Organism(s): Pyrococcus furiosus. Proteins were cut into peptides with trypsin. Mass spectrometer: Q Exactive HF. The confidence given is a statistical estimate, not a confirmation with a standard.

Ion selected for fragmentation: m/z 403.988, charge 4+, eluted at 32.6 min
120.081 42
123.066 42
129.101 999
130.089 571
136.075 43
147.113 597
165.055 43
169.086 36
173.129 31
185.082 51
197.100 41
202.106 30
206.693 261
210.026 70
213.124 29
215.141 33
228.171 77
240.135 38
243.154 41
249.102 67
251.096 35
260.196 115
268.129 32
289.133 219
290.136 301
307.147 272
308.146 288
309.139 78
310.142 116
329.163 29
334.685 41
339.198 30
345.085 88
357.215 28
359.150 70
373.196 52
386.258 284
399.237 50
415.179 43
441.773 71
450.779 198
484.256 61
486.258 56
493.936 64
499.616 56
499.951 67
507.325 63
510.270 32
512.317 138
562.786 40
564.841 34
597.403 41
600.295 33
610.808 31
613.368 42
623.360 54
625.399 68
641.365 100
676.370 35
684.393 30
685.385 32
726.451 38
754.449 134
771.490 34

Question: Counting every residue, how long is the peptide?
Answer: 13 residues.

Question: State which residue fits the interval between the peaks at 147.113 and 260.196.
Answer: The two peaks differ by 113.083; this matches leucine or isoleucine (L/I), residue mass 113.084.

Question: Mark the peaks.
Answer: 129.101 [y1-H2O] | 147.113 [y1] | 130.089 [y1-NH3] | 386.258 [y6 2+] | 450.779 [y7 2+] | 512.317 [int. LELR] | 260.196 [y2] | 228.171 [b2] | 441.773 [y7-H2O 2+] | 507.325 [y8 2+] | 486.258 [b4] | 399.237 [int. ELR] | 243.154 [y4-NH3 2+] | 600.295 [b5] | 684.393 [y11-H2O 2+] | 339.198 [b3-H2O] | 357.215 [b3]

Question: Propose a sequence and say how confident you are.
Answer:
1. VKEENLELRELLK, very strong, 99%

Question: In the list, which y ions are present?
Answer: y1, y2, y6, y7 and y8.